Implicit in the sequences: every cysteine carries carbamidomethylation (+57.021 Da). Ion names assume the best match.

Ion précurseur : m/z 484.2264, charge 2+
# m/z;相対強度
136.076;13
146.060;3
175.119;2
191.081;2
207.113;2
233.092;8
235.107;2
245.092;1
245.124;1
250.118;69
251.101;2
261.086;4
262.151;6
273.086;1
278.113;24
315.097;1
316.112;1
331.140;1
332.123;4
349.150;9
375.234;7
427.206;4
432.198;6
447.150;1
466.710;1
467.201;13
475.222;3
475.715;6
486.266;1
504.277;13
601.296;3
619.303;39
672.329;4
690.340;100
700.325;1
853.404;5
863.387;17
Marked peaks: Imm-Y = 136.076 | y1 = 175.119 | YA-CO internal = 207.113 | YA internal = 235.107 | y2-NH3 = 245.124 | a2 = 250.118 | b2-NH3 = 261.086 | y2 = 262.151 | b2 = 278.113 | ADQ(deam) internal = 316.112 | b3-H2O = 331.140 | b3-NH3 = 332.123 | b3 = 349.150 | y3 = 375.234 | y7²⁺ = 427.206 | b4-NH3 = 447.150 | parent-H2O²⁺ = 475.222 | parent-NH3²⁺ = 475.715 | y4-H2O = 486.266 | y4 = 504.277 | y5-H2O = 601.296 | y5 = 619.303 | y6-H2O = 672.329 | y6 = 690.340 | y7 = 853.404
Candidate peptides: {"NYADQ(deam)ISR": 0.99}
Modified residues: deamidation on Q5 | Precursor error: -2.5 ppm | Intensity explained: 85% | Bond coverage: 7 of 7 | Residues whose order the peaks leave open: none

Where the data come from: Sample from Homo sapiens. Cleaved with trypsin. Fragmentation type: HCD.